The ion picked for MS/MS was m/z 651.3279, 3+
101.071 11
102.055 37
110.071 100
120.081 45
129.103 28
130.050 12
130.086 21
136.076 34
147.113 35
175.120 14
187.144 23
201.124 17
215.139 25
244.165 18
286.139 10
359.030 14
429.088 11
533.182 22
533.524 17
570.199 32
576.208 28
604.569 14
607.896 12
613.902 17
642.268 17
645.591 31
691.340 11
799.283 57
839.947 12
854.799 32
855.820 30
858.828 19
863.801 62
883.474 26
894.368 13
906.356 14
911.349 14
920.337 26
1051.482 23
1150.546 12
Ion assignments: 102.055: immonium E; 120.081: immonium F; 129.103: y1-H2O; 130.086: y1-NH3; 136.076: immonium Y; 147.113: y1; 187.144: a2; 215.139: b2; 691.340: y5; 883.474: b8-H2O; 1051.482: y9; 1150.546: y10
Proposed sequence: ITEATK(cam)TVGSDTFYSFK
Conf.: unlikely
Next best: n/a
Precursor neutral mass: 1950.962 Da

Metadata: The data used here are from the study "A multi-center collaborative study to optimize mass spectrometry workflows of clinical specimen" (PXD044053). This sample is of Homo sapiens origin. Digestion of the proteins employed trypsin. These are HCD spectra.